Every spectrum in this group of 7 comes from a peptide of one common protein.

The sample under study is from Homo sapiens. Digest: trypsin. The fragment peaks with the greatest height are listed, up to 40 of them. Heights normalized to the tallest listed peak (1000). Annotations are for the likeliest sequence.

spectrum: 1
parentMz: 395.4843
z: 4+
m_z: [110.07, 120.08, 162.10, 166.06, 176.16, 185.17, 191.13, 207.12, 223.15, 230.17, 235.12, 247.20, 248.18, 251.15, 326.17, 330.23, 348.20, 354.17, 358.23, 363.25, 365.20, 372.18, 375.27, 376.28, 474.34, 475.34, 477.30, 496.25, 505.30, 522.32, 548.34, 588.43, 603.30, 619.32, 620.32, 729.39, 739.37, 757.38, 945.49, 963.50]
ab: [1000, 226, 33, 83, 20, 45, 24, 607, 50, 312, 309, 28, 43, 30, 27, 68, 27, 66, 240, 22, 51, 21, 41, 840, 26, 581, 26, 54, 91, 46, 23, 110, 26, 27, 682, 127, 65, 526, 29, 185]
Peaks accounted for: 376.28 (y1 +K[+229.1629]), 475.34 (y2 +V), 588.43 (y3 +I), 363.25 (y4^2 +H), 358.23 (b1 +[+229.1629]-Q), 505.30 (b2 +F), 620.32 (b3 +D), 757.38 (b4 +H), 496.25 (b6^2 +PH), 603.30 (b3-17), 739.37 (b4-18), 330.23 (a1), 477.30 (a2), 729.39 (a4), 207.12 (internal-HP-28), 223.15 (internal-HI-28), 235.12 (internal-HP), 251.15 (internal-HI), 348.20 (internal-PHI), 372.18 (internal-HPH), 110.07 (imm H), 120.08 (imm F), 230.17 (whole tag)
Call: [+229.1629]-QFDHPHIVK[+229.1629]
Assignment confidence: 99%
Lower-ranked matches: nothing close

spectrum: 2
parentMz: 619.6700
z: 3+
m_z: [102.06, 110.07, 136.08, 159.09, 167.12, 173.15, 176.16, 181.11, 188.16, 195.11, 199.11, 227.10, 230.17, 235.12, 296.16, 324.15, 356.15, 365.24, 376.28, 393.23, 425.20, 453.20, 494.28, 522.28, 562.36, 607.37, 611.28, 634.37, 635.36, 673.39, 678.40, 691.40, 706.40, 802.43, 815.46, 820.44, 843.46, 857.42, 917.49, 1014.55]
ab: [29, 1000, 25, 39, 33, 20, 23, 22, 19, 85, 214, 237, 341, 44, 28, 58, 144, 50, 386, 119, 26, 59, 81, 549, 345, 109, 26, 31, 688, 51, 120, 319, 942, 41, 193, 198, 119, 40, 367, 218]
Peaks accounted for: 376.28 (y1 +K[+229.1629]), 562.36 (y2 +W), 691.40 (y3 +E), 820.44 (y4 +E), 917.49 (y5 +P), 1014.55 (y6 +P), 393.23 (b1 +[+229.1629]-Y), 522.28 (b2 +E), 635.36 (b3 +L), 706.40 (b4 +A), 843.46 (b5 +H), 673.39 (y3-18), 802.43 (y4-18), 365.24 (a1), 494.28 (a2), 607.37 (a3), 678.40 (a4), 815.46 (a5), 167.12 (internal-PP-28), 195.11 (internal-PP), 199.11 (internal-PE-28), 227.10 (internal-PE), 235.12 (internal-HP), 324.15 (internal-PPE), 356.15 (internal-PEE), 453.20 (internal-PPEE), 102.06 (imm E), 110.07 (imm H), 136.08 (imm Y), 159.09 (imm W), 230.17 (whole tag)
Call: [+229.1629]-YELAHPPEEWK[+229.1629]
Assignment confidence: 99%
Lower-ranked matches: nothing close

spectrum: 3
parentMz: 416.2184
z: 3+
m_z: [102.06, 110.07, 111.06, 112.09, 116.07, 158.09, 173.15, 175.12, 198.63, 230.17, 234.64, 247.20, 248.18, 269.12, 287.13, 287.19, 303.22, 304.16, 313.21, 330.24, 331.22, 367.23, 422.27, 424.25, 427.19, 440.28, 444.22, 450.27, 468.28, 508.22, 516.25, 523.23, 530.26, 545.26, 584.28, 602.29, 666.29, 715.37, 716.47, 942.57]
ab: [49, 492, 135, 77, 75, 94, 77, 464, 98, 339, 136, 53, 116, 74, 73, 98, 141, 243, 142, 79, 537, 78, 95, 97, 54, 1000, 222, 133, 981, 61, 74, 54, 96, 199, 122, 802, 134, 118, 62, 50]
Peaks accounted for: 175.12 (y1 +R), 304.16 (y2 +E), 508.22 (y4 +GM[+15.9949]), 666.29 (y6 +GT), 331.22 (b1 +[+229.1629]-T), 468.28 (b2 +H), 234.64 (b2^2), 158.09 (y1-17), 287.13 (y2-17), 444.22 (y4-64), 545.26 (y5-64), 602.29 (y6-64), 715.37 (y7-64), 450.27 (b2-18), 303.22 (a1), 440.28 (a2), 102.06 (imm E), 110.07 (imm H), 112.09 (imm R-17), 230.17 (whole tag)
Call: [+229.1629]-THLGTGM[+15.9949]ER
Assignment confidence: 99%
Lower-ranked matches: nothing close

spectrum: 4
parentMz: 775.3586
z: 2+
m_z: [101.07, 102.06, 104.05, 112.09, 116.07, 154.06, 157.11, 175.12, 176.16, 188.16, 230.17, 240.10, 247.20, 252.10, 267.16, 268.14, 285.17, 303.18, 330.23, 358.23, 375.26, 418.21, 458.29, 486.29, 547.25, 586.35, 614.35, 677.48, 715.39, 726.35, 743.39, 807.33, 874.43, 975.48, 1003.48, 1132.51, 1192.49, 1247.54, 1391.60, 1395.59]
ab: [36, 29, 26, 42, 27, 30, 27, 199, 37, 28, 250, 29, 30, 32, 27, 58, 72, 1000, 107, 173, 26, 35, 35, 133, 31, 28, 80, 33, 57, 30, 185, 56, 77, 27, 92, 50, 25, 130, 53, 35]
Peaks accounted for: 175.12 (y1 +R), 303.18 (y2 +Q), 418.21 (y3 +D), 547.25 (y4 +E), 807.33 (y6 +ME), 1192.49 (y9 +QQE), 358.23 (b1 +[+229.1629]-Q), 486.29 (b2 +Q), 614.35 (b3 +Q), 743.39 (b4 +E), 874.43 (b5 +M), 1003.48 (b6 +E), 1132.51 (b7 +E), 1247.54 (b8 +D), 157.11 (y1-18), 285.17 (y2-18), 726.35 (b4-17), 330.23 (a1), 458.29 (a2), 586.35 (a3), 715.39 (a4), 975.48 (a6), 101.07 (imm Q), 102.06 (imm E), 104.05 (imm M), 112.09 (imm R-17), 230.17 (whole tag)
Call: [+229.1629]-QQQEMEEDQR
Assignment confidence: 99%
Lower-ranked matches: nothing close

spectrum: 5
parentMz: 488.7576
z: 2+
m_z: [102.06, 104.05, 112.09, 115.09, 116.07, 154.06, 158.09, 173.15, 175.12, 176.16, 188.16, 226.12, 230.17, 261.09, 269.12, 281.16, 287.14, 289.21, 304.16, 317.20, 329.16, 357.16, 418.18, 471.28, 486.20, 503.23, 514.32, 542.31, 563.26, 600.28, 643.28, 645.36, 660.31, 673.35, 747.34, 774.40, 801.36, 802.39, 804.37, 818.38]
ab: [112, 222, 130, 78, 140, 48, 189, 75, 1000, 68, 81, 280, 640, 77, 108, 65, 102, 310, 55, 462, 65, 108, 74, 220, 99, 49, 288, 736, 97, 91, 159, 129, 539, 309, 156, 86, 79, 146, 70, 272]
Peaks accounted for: 175.12 (y1 +R), 304.16 (y2 +E), 563.26 (y5 +GAM), 660.31 (y6 +P), 317.20 (b1 +[+229.1629]-S), 471.28 (b3 +PG), 542.31 (b4 +A), 673.35 (b5 +M), 802.39 (b6 +E), 158.09 (y1-17), 287.14 (y2-17), 418.18 (y3-17), 643.28 (y6-17), 289.21 (a1), 514.32 (a4), 645.36 (a5), 774.40 (a6), 226.12 (internal-PGA), 261.09 (internal-ME), 357.16 (internal-PGAM), 486.20 (internal-PGAME), 102.06 (imm E), 104.05 (imm M), 112.09 (imm R-17), 230.17 (whole tag)
Call: [+229.1629]-SPGAMER
Assignment confidence: 98%
Lower-ranked matches: nothing close

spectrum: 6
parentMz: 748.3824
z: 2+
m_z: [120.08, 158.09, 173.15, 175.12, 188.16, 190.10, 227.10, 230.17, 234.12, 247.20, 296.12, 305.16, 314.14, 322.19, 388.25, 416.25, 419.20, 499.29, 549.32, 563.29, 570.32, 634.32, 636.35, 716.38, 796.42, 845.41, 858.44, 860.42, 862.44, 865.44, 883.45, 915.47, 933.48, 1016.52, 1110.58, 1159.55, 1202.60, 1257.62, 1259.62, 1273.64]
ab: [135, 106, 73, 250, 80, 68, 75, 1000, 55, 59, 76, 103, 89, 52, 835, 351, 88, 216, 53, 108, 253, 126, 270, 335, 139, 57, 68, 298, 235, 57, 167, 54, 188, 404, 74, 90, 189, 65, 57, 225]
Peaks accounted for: 175.12 (y1 +R), 322.19 (y2 +F), 549.32 (y4 +IN), 636.35 (y5 +S), 862.44 (y7 +PE), 933.48 (y8 +A), 416.25 (b1 +[+229.1629]-W), 563.29 (b2 +M[+15.9949]), 634.32 (b3 +A), 860.42 (b5 +PE), 158.09 (y1-17), 305.16 (y2-17), 419.20 (y3-17), 845.41 (y7-17), 915.47 (y8-18), 1016.52 (y9-64), 499.29 (b2-64), 570.32 (b3-64), 796.42 (b5-64), 883.45 (b6-64), 1110.58 (b8-64), 388.25 (a1), 716.38 (p-64^2), 227.10 (internal-PE), 296.12 (internal-PES-18), 314.14 (internal-PES), 120.08 (imm F), 230.17 (whole tag)
Call: [+229.1629]-WM[+15.9949]APESINFR
Assignment confidence: 98%
Lower-ranked matches: nothing close

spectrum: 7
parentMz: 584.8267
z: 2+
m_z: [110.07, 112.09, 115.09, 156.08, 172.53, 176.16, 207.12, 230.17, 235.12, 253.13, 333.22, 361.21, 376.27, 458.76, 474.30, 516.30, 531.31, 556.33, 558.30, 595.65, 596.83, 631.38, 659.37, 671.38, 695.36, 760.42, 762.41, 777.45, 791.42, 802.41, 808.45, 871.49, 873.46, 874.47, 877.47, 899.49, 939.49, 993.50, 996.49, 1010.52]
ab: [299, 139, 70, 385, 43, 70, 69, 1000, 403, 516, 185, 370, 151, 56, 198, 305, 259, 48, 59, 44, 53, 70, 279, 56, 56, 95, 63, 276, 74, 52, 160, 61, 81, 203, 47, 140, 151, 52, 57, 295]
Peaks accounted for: 156.08 (y1 +H), 253.13 (y2 +P), 695.36 (y6), 808.45 (y7 +L), 361.21 (b1 +[+229.1629]-M), 474.30 (b2 +L), 531.31 (b3 +G), 659.37 (b4 +Q), 760.42 (b5 +T), 458.76 (b6^2 +R), 235.12 (y2-18), 791.42 (y7-17), 899.49 (b6-17), 333.22 (a1), 631.38 (a4), 110.07 (imm H), 112.09 (imm R-17), 230.17 (whole tag)
Call: [+229.1629]-MLGQTRPH
Assignment confidence: 99%
Lower-ranked matches: nothing close

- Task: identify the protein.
  Focal adhesion kinase 1 (PTK2, Q05397).

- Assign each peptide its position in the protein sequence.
  THLGTGMER (20-28), SPGAMER (29-35), YELAHPPEEWK (111-121), QFDHPHIVK (477-485), WMAPESINFR (588-597), QQQEMEEDQR (815-824), MLGQTRPH (1045-1052).

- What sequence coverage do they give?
  Coverage: 64 of 1052 residues, 6%.